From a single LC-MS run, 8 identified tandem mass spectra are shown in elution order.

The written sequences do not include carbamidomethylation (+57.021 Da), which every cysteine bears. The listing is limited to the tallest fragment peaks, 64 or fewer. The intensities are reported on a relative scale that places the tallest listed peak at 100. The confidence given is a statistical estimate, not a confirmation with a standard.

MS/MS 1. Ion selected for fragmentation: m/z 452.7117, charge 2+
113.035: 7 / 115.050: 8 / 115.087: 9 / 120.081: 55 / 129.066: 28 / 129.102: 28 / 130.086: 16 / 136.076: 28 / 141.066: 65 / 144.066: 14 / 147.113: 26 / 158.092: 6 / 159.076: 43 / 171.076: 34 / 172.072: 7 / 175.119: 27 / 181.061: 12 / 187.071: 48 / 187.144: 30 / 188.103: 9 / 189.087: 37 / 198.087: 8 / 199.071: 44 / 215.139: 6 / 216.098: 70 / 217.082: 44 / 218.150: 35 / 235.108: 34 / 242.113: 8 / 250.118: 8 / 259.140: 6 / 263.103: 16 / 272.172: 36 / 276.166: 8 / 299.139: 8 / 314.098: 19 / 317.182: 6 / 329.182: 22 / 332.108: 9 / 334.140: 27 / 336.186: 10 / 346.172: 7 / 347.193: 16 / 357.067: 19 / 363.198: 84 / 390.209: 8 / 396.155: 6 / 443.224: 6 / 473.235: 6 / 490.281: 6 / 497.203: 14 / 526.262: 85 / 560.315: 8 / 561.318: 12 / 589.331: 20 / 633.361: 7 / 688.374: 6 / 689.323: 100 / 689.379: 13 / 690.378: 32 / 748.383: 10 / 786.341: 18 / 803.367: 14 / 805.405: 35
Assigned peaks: 136.076 [imm(Y)], 158.092 [y1-17], 175.119 [y1], 188.103 [a2], 198.087 [b2-18], 199.071 [b2-17], 216.098 [b2], 259.140 [y2-17], 276.166 [y2], 346.172 [y3-17], 363.198 [y3], 526.262 [y4], 689.323 [y5], 786.341 [y6-17], 803.367 [y6]
Putative IDs:
* TNYYSTR (0.99)

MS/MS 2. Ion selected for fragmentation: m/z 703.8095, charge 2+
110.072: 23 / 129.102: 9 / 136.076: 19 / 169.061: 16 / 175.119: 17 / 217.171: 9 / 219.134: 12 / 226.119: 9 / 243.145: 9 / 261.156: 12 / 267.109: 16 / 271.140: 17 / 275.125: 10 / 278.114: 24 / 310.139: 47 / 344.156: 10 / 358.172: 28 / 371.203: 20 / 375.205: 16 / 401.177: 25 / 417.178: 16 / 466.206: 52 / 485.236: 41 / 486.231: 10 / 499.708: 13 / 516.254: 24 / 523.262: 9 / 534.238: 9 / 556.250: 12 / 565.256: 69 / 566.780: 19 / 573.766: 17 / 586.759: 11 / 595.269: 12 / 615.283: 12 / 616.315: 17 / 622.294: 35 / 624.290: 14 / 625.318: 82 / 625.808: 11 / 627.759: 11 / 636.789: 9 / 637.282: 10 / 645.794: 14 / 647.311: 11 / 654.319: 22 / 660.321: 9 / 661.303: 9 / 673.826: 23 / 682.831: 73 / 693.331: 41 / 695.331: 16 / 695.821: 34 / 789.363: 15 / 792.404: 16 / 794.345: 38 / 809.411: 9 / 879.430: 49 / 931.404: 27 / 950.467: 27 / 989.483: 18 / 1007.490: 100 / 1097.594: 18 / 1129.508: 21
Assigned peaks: 110.072 [imm(H)], 136.076 [imm(Y)], 175.119 [y1], 278.114 [b2], 466.206 [y8^2+], 556.250 [y10-18^2+], 565.256 [y10^2+], 794.345 [y7], 931.404 [y8], 1129.508 [y10]
Putative IDs:
* YNPTHGMSTQDR (0.90)

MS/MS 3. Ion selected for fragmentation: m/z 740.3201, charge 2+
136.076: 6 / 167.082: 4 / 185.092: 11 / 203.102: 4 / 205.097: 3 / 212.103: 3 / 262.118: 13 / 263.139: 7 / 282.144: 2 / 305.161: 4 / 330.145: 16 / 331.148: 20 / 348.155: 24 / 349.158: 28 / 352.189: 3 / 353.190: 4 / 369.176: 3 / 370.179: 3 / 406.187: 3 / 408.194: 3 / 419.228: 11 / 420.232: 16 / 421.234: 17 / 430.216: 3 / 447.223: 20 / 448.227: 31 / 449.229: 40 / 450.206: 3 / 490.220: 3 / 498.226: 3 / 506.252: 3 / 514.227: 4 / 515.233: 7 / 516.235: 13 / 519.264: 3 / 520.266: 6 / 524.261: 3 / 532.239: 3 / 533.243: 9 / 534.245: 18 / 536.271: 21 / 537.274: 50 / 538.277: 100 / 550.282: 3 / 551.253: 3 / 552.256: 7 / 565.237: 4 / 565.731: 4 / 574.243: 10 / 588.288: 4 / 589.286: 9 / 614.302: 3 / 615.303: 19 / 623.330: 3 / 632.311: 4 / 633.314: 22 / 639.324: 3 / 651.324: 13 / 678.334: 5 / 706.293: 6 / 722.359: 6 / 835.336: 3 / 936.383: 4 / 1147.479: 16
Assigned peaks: 205.097 [b2], 262.118 [b3], 406.187 [y3], 565.237 [y10-18^2+], 565.731 [y10-17^2+], 574.243 [y10^2+], 706.293 [y6], 835.336 [y7], 936.383 [y8], 1147.479 [y10]
Putative IDs:
* GFGAPNTEGQDCAR (0.90)

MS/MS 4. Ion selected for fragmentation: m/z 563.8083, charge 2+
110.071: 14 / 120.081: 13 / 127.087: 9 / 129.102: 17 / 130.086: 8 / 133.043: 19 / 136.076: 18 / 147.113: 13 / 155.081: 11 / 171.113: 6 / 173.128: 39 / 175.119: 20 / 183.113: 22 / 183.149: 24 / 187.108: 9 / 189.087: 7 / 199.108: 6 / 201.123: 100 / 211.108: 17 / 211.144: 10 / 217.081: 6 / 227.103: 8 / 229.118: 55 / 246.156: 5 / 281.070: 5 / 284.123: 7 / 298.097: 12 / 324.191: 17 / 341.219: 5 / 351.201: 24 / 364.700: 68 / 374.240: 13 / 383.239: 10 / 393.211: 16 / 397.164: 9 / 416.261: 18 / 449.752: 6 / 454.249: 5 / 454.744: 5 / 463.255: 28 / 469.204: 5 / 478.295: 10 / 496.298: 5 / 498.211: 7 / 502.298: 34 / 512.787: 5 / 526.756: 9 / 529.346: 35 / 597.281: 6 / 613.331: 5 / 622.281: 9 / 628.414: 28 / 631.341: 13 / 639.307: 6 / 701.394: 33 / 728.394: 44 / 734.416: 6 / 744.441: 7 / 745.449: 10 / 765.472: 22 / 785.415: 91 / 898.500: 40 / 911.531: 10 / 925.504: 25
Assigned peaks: 127.087 [internal-GP-28], 129.102 [y1-18], 130.086 [y1-17], 147.113 [y1], 155.081 [internal-GP], 171.113 [internal-LG], 199.108 [internal-PE-28], 201.123 [a2], 211.108 [b2-18], 227.103 [internal-PE], 229.118 [b2], 284.123 [internal-GPE], 324.191 [b3-18], 364.700 [y7^2+], 374.240 [y3], 393.211 [y8^2+], 449.752 [y9^2+], 469.204 [internal-PEGAN], 502.298 [y5], 613.331 [y6-18], 631.341 [y6], 728.394 [y7], 785.415 [y8], 898.500 [y9]
Putative IDs:
* EVLGPEGANIK (0.99)

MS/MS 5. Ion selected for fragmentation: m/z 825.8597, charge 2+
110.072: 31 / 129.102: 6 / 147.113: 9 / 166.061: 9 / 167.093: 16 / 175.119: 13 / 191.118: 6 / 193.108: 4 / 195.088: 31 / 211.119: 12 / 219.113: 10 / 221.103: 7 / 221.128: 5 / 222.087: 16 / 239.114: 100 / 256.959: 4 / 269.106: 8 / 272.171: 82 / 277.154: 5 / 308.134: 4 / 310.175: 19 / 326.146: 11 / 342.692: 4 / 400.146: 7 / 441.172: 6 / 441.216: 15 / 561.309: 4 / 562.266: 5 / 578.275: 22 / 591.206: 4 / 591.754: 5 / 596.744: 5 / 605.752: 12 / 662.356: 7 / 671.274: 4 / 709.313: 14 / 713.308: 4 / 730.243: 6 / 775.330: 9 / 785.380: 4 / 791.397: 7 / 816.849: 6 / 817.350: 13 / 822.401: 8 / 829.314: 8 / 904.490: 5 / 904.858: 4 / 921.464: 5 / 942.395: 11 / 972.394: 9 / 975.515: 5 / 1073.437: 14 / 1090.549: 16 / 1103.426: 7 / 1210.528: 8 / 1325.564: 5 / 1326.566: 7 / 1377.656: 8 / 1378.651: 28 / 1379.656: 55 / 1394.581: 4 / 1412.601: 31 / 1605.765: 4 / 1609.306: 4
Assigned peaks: 110.072 [imm(H)], 129.102 [y1-18], 147.113 [y1], 211.119 [a2], 221.103 [b2-18], 239.114 [b2], 269.106 [internal-MH], 308.134 [b3-18], 310.175 [y2], 326.146 [b3], 400.146 [internal-MHM], 441.172 [b4], 441.216 [y3], 578.275 [y4], 596.744 [b10-18^2+], 605.752 [b10^2+], 671.274 [b11^2+], 709.313 [y5], 730.243 [b6], 775.330 [y12^2+], 816.849 [precursor-18^2+], 817.350 [precursor-17^2+], 822.401 [y6], 829.314 [b7], 921.464 [y7], 942.395 [b8], 1073.437 [b9], 1210.528 [y9], 1325.564 [y10], 1326.566 [y10 iso1], 1394.581 [y11-18], 1412.601 [y11]
Putative IDs:
* THSDCEVIMHMYK (0.99)

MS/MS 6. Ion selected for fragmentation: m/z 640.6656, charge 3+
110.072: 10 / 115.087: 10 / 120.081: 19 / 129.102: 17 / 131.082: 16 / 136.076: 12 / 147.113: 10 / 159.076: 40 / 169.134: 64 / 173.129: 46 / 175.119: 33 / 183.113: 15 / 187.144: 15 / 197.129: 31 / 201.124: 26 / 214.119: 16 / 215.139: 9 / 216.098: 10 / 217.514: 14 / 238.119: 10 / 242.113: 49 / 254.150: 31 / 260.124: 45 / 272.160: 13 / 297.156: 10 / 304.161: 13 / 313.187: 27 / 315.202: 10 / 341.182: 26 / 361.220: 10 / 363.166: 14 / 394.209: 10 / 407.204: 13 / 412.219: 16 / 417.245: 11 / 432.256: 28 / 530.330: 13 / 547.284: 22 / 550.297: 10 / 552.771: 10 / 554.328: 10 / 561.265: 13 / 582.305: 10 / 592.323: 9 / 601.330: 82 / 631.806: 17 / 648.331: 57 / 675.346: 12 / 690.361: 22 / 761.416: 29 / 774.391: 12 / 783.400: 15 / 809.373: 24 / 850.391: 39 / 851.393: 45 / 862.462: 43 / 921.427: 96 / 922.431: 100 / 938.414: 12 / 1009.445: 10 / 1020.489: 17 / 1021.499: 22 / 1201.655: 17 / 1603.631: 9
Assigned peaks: 131.082 [a2], 136.076 [imm(Y)], 159.076 [b2], 175.119 [y1], 238.119 [b3-18], 242.113 [internal-GSP], 254.150 [internal-PVG], 361.220 [y3], 394.209 [b5-18], 412.219 [b5], 432.256 [y4], 547.284 [y5], 554.328 [internal-PK[GG]TL], 561.265 [internal-PVGYGS], 592.323 [y10-18^2+], 601.330 [y10^2+], 648.331 [y6], 761.416 [y7], 774.391 [y14-18^2+], 783.400 [y14^2+], 862.462 [y8], 1201.655 [y10]
Putative IDs:
* GTPVGYGSPK[GG]TLTDASVR (0.99)
Probably mixed in: TGTVACCLIER/2 at m/z 640.31, with 260.124 [b3], 304.161 [y2], 417.245 [y3], 530.330 [y4], 690.361 [y5], 850.391 [y6], 921.427 [y7]

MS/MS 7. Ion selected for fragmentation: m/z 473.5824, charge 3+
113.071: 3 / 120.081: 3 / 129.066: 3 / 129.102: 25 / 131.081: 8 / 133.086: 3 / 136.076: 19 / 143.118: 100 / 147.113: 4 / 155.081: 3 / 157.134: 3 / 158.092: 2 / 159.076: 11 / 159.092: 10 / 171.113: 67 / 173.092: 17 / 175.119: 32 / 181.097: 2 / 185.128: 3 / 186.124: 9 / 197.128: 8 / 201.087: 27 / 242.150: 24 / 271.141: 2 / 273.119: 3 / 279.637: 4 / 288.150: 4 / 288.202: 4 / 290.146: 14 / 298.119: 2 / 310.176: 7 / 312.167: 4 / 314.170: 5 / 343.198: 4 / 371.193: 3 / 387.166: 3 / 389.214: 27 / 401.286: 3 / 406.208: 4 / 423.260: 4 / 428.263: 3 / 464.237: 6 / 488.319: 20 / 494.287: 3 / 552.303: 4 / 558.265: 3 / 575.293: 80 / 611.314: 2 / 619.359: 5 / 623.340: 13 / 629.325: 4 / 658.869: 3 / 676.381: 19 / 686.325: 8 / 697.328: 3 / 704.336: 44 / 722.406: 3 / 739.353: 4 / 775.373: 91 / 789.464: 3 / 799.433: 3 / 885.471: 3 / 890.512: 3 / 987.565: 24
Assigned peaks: 129.066 [b2], 129.102 [y1-18], 136.076 [imm(Y)], 147.113 [y1], 310.176 [y2], 423.260 [y3], 552.303 [y4], 623.340 [y5], 697.328 [b5], 722.406 [y6], 885.471 [y7]
Putative IDs:
* GAYK[GG]YVAELYK (0.90)
Probably mixed in: TGSGKPTLGMSLLR/3 at m/z 473.27, with 159.076 [b2], 175.119 [y1], 288.202 [y2], 401.286 [y3], 488.319 [y4], 619.359 [y5], 629.325 [b7], 676.381 [y6], 789.464 [y7], 799.433 [b9], 890.512 [y8], 987.565 [y9]

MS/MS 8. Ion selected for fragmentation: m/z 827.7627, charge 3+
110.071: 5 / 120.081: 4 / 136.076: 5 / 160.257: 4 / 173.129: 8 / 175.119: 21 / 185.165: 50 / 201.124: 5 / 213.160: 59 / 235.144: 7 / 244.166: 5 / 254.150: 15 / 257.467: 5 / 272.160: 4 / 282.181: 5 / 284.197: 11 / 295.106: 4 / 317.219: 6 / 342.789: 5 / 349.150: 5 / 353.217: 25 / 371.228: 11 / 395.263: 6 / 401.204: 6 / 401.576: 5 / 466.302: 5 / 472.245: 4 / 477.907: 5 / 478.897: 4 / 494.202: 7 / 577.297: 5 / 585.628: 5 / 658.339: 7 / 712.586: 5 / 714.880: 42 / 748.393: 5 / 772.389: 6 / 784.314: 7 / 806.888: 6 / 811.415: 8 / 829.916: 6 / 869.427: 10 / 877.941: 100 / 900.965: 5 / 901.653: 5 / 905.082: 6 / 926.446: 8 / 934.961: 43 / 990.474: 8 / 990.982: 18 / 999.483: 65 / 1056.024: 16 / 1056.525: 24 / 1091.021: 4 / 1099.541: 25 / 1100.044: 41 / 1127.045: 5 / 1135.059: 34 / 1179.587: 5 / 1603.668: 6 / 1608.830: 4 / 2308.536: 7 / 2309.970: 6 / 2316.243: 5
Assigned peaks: 110.071 [imm(H)], 136.076 [imm(Y)], 173.129 [internal-SI-28], 175.119 [y1], 185.165 [a2], 201.124 [internal-SI], 213.160 [b2], 254.150 [internal-LAS-18], 272.160 [internal-LAS], 284.197 [b3], 353.217 [b4-18], 371.228 [b4], 401.204 [internal-ASIE], 466.302 [b5-18], 472.245 [y8^2+], 658.339 [y11^2+], 714.880 [y12^2+], 772.389 [y13^2+], 869.427 [y15-17^2+], 877.941 [y15^2+], 934.961 [y16^2+], 990.474 [y17-18^2+], 990.982 [y17-18^2+ iso1], 999.483 [y17^2+], 1056.024 [y18^2+], 1056.525 [y18^2+ iso1], 1091.021 [y19-17^2+], 1099.541 [y19^2+], 1100.044 [y19^2+ iso1], 1135.059 [y20^2+]
Putative IDs:
* VLASIENPNDICVISARPYGHR (0.99)

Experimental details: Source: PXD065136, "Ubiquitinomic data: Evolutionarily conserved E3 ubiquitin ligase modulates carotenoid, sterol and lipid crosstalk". The sample is from Phaffia rhodozyma. Recorded for this sample: strain: CBS 6938; genotype: wild type; material: cells; time: 12 h culture; extract: K-ε-GG ubiquitin remnant peptide enrichment. Enzymatic digestion was performed using trypsin. Instrument used: Q Exactive HF-X. Fragmentation used: HCD.